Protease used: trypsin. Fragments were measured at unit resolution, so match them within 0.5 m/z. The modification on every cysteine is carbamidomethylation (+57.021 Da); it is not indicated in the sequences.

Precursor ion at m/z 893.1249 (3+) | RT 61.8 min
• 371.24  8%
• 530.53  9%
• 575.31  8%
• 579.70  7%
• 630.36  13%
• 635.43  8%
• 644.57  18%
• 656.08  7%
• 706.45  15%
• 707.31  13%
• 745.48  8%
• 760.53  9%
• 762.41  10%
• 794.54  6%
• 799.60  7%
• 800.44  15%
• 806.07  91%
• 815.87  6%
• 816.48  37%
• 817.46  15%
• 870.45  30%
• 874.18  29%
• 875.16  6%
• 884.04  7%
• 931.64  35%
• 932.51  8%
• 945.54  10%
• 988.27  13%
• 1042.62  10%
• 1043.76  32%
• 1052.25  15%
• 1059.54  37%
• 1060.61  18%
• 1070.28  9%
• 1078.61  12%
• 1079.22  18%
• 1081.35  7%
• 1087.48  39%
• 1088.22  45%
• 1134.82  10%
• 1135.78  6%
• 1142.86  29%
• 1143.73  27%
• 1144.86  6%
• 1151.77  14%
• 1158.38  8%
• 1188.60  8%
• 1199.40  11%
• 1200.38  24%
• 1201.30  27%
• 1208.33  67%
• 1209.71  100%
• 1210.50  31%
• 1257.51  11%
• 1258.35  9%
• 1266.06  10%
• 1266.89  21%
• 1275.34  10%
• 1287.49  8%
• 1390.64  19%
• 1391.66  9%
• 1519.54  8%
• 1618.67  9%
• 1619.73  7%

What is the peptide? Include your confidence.
YVLQAQIDKESDEVNEGELKEIK (confidence 0.99)

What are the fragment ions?
y3-H2O = 371.24, b9 2+ or y9 2+ = 530.53, b5 = 575.31, y10 2+ = 579.70, y5 = 630.36, y11-H2O 2+ = 635.43, y11 2+ = 644.57, y13 2+ = 745.48, b13 2+ = 760.53, y21 3+ = 806.07, y7 or b7 = 816.48, y15 2+ = 874.18, y16 2+ or b16 2+ = 931.64, y8 = 945.54, y17 2+ = 988.27, b9-NH3 or y9-NH3 = 1042.62, y18 2+ = 1052.25, y9 or b9 = 1059.54, y19-H2O 2+ = 1078.61, b19 2+ = 1081.35, y19 2+ = 1087.48, y20 2+ = 1151.77, b10 = 1188.60, y21 2+ = 1208.33, b21 2+ = 1209.71, b22 2+ = 1266.06, b12 = 1390.64, b12 M+1 = 1391.66, y14 or b14 = 1618.67

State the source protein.
Short transient receptor potential channel 6 (Trpc6, Q61143, Mus musculus), residues 865 to 887 (shared; other genes: 2).